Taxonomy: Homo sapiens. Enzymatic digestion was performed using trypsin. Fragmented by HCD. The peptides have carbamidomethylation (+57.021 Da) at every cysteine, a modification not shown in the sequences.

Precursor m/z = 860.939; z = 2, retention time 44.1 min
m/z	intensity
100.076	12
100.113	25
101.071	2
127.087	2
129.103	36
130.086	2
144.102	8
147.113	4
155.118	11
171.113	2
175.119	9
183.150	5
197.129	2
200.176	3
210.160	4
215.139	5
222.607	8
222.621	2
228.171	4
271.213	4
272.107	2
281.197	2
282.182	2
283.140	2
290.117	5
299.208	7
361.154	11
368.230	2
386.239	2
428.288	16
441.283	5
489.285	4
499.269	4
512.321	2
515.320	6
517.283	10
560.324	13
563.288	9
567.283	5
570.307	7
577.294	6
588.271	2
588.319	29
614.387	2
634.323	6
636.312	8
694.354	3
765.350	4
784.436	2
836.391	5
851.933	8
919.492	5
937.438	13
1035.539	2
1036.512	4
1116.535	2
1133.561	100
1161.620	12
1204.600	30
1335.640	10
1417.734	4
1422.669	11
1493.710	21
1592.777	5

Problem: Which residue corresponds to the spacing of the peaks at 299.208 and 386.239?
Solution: Gap of 87.031 observed, consistent with residue mass 87.032 for serine (S).

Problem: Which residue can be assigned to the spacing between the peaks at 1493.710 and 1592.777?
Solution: Between the peaks lies a gap of 99.067, matching valine (V), for which the residue mass is 99.068.

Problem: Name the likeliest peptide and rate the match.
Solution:
#1 KVASMAPVTAEGFQER	almost certain

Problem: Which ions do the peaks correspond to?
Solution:
1133.56 y10
1204.60 y11
588.32 b6
1493.71 y14
937.44 y8
560.32 a6
1422.67 y13
361.15 internal ASMA
517.28 b5
1335.64 y12
563.29 b12-17^2
175.12 y1
636.31 y5
851.93 precursor-18^2
299.21 b3
570.31 b6-18
836.39 y7
290.12 internal ASM
567.28 y10^2
1592.78 y15
765.35 y6
1036.51 y9
499.27 b5-18
228.17 b2
489.29 a5
271.21 a3
210.16 b2-18
200.18 a2
197.13 internal PV
281.20 b3-18
171.11 internal VA
272.11 internal ASM-18
1116.54 y10-17
368.23 b4-18
101.07 immonium Q
282.18 b3-17
386.24 b4
784.44 b8

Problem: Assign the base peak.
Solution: Ion: y10. m/z: 1133.561. Corresponds to the last 10 residues (PVTAEGFQER), charge 1+.